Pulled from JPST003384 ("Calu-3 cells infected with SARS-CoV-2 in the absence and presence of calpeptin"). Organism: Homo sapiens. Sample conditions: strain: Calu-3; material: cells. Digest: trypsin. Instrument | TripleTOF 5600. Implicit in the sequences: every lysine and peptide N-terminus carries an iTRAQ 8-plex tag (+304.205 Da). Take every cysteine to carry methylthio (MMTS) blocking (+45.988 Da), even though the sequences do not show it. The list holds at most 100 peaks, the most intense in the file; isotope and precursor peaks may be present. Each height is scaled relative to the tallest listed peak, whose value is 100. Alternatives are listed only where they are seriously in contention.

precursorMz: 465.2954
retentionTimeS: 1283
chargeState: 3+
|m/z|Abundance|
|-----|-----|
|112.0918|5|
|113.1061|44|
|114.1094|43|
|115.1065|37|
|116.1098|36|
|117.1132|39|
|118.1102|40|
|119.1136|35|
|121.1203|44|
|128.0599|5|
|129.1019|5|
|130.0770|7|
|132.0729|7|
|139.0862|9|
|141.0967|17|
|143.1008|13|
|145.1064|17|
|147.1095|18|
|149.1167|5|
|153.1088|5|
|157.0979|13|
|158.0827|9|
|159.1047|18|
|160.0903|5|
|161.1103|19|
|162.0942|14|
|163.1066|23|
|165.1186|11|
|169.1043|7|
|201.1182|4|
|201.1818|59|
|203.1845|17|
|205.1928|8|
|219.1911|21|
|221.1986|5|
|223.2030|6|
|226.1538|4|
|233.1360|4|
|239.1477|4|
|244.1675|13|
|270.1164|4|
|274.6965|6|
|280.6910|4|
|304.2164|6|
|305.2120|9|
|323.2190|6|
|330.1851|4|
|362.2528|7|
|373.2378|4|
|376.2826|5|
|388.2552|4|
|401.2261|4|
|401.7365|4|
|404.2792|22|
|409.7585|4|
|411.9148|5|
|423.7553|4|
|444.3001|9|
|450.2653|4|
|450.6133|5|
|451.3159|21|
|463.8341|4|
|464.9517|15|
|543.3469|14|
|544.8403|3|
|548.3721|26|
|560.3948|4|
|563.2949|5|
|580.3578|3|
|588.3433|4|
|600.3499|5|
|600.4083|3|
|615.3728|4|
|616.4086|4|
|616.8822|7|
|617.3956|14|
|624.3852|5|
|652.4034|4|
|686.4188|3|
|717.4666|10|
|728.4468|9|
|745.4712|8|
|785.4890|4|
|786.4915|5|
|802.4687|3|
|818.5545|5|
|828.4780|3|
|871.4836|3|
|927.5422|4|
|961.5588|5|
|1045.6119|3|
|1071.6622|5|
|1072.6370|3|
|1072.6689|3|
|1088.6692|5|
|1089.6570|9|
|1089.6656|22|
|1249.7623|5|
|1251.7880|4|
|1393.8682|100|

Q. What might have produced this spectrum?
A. VRGQTPK, 0.98

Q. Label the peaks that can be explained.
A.
ion	m/z
reporter	113.1061
reporter	114.1094
reporter	115.1065
reporter	116.1098
reporter	117.1132
reporter	118.1102
reporter	119.1136
reporter	121.1203
b2++	280.6910
tag ion	305.2120
b4++	373.2378
a1	376.2826
b1	404.2792
b5++	423.7553
y1	451.3159
b2-NH3	543.3469
y2	548.3721
b3	617.3956
a4	717.4666
b4-NH3	728.4468
b4	745.4712
parent	1393.8682

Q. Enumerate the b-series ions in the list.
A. b1, b2, b3, b4 and b5.

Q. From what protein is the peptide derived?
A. Ubiquitin-like FUBI-ribosomal protein eS30 fusion protein (FAU, P62861), residues 86 to 92.

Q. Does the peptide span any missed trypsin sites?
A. 1: after R2.

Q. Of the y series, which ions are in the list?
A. y1 and y2.